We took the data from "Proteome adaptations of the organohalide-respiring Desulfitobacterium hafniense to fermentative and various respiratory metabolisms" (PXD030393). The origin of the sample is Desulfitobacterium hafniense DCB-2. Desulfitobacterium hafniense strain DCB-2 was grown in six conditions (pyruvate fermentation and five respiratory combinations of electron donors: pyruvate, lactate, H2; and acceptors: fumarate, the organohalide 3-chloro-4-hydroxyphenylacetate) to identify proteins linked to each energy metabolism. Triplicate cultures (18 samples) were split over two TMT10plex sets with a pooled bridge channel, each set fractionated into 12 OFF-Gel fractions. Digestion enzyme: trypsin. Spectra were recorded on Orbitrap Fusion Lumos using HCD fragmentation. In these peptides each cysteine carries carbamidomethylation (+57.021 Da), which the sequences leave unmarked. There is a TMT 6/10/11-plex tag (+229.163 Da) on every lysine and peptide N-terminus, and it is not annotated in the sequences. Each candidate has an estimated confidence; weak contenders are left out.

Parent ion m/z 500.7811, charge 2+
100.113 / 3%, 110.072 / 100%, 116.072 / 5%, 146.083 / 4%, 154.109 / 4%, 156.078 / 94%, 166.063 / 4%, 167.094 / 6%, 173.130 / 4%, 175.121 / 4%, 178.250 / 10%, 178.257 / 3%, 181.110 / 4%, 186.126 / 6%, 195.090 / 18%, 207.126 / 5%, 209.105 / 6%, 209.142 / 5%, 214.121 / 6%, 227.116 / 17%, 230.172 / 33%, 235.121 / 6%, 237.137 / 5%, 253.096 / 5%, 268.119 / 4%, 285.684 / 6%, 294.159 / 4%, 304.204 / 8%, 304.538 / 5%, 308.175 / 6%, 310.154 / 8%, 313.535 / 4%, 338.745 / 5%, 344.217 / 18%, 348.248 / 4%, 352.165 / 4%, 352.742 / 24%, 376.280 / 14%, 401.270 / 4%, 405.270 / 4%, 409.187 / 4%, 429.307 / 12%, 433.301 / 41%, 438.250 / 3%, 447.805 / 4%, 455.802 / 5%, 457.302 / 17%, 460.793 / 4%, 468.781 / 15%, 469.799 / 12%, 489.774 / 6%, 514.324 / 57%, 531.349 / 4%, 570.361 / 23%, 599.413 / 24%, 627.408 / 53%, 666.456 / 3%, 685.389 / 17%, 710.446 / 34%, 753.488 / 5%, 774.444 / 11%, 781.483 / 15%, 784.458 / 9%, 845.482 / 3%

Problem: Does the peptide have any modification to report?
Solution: Yes, it carries oxidation on M5.

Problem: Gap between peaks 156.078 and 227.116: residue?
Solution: That is a gap of 71.038, so it matches alanine (A) (residue mass 71.037).

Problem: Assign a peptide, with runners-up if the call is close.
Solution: NIGIM(+15.99)AH, secure

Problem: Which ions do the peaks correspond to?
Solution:
156.078	y1
227.116	y2
344.217	b1
457.302	b2
514.324	b3
627.408	b4
774.444	b5
845.482	b6
209.105	y2-H2O
310.154	y3-CH4SO
710.446	b5-CH4SO
781.483	b6-CH4SO
429.307	a2
599.413	a4
468.781	parent-CH4SO 2+
110.072	immonium H
230.172	whole tag

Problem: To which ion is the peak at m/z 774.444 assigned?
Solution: The identity of the m/z 774.444 peak is b5: the first 5 residues (NIGIM), charge 1+.